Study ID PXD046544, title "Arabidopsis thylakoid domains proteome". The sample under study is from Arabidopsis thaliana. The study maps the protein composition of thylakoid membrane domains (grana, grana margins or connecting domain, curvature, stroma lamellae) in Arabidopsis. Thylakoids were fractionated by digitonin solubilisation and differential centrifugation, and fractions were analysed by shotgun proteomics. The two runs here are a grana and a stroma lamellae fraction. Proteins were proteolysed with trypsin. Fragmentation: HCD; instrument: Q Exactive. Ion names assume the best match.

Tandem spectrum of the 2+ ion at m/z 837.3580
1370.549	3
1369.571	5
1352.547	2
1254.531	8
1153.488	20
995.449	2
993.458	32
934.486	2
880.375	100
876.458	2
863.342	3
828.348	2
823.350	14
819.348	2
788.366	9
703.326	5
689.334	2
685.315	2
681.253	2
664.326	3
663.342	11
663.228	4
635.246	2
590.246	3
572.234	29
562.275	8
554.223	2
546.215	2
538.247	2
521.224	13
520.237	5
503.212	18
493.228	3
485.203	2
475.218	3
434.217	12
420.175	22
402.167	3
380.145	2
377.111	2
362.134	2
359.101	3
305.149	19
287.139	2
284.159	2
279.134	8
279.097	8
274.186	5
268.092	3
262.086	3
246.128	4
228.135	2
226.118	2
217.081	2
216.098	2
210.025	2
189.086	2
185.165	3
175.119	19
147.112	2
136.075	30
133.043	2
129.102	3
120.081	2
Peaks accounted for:
mz,ion
175.12,y1
274.19,y2
434.22,y3
562.28,y4
823.35,y6
880.38,y7
993.46,y8
1153.49,y9
1254.53,y10
1369.57,y11
305.15,b2
420.18,b3
521.22,b4
681.25,b5
863.34,y7-17
1352.55,y11-17
287.14,b2-18
402.17,b3-18
503.21,b4-18
493.23,a4
828.35,p-18^2
189.09,int DT-28
217.08,int DT
262.09,int TC[Carbamidomethyl]
279.10,int YD
359.10,int DTC[Carbamidomethyl]-18
362.13,int YDT-18
377.11,int DTC[Carbamidomethyl]
380.15,int YDT
133.04,immonium C(cam)
136.08,immonium Y
Peptide: [Formyl]-IYDTC[Carbamidomethyl]IGC[Carbamidomethyl]TQC[Carbamidomethyl]VR (favoured, 75%); else other (outside chance, 25%)